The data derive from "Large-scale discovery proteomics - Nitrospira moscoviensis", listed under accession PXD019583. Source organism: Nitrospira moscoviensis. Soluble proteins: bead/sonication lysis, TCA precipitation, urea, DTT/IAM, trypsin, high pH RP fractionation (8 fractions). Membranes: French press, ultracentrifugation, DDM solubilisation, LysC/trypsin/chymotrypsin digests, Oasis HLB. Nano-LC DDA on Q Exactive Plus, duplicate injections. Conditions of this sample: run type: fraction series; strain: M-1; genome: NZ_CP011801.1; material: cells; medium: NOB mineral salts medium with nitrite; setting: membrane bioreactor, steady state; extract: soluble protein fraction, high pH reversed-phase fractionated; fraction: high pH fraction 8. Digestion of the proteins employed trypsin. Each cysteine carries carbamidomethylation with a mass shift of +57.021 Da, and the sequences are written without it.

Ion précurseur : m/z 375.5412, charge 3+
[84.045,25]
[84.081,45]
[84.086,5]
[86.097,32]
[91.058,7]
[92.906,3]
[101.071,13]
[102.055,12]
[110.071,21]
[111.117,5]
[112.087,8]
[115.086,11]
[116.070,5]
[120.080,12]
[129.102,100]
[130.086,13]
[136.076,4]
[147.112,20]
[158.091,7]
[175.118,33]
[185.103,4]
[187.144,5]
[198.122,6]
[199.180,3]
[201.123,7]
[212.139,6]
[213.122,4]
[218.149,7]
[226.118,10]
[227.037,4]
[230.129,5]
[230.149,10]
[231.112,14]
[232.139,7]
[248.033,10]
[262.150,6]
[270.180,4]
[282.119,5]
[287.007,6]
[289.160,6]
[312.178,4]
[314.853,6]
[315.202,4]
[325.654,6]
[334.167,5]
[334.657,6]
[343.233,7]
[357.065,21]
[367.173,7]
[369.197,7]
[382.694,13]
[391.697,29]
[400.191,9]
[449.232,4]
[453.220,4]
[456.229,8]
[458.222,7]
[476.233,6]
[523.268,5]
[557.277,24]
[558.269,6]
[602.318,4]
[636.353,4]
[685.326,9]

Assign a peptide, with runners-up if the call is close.
TKLPQTSHGR
Estimated probability: 99%

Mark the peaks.
84.045 imm. Q-NH3 | 84.081 imm. K-NH3 | 86.097 imm. L/I | 101.071 imm. Q | 110.071 imm. H | 112.087 imm. R-NH3 | 158.091 y1-NH3 | 175.118 y1 | 185.103 y3^2+ | 212.139 b2-H2O | 213.122 b2-NH3 | 230.149 b2 | 232.139 y2 | 282.119 int(SHG) | 334.167 y6-H2O^2+ | 334.657 y6-NH3^2+ | 343.233 b3 | 369.197 y3 | 382.694 y7-H2O^2+ | 391.697 y7^2+ | 456.229 y4 | 557.277 y5

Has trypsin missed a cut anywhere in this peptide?
Count: 1. Location: after K2.

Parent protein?
Uncharacterized protein (NITMOv2_3097, A0A0K2GEW9), residues 179 to 188.